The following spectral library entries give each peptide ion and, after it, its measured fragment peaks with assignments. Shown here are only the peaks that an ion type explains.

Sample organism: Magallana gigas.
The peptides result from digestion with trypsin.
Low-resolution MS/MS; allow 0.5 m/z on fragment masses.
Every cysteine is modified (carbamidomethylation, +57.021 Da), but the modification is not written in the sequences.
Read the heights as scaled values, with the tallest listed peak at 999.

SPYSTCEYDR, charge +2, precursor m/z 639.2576
290.3	60	y2
348.3	154	b3
417.3	75	b4-H2O
435.3	102	b4 or y3-H2O
453.4	118	y3
518.3	117	b5-H2O
547.1	478	y8(2+)
582.3	111	y4
596.0	594	y9(2+)
630.1	999	p-H2O(2+)
742.3	519	y5
743.4	162	y5 13C
843.4	473	y6
844.4	207	y6 13C
930.4	737	y7
931.3	309	y7 13C
1093.5	277	y8
1094.4	156	y8 13C
1103.5	67	b9
How sure: 0.99

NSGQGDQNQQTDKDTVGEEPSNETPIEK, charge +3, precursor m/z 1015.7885
486.3	518	y4
587.5	230	y5
716.5	161	y6
850.2	680	b16-H2O(2+)
952.1	212	b18(2+)
978.1	184	y27(3+)
995.0	188	y18(2+)
1143.6	356	y10
1144.6	263	y10 13C
1230.4	335	b23(2+)
1244.2	231	y22(2+)
1272.9	329	y11
1280.9	352	b24(2+)
1329.7	999	y12
1422.8	117	y26(2+)
1428.8	116	y13
1450.3	105	b27(2+)
How sure: 0.99

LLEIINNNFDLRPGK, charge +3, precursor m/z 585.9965
199.1	38	a2
227.2	47	b2
356.3	33	b3
469.3	31	b4
570.4	27	y5
644.5	173	y11(2+)
701.0	209	y12(2+)
765.6	999	y13(2+)
822.1	69	y14(2+)
How sure: 0.99

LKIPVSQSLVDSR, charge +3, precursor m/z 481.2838
242.2	175	b2
262.1	999	y2
377.3	377	y3
402.6	91	y7(2+)
427.4	197	b8(2+)
446.2	446	y8(2+)
476.3	124	y4
533.5	267	b10(2+) or b5-H2O
544.5	365	y10(2+)
551.3	219	b5
589.3	183	y5
600.9	640	y11(2+)
665.3	415	y12(2+)
676.3	194	y6
How sure: 0.99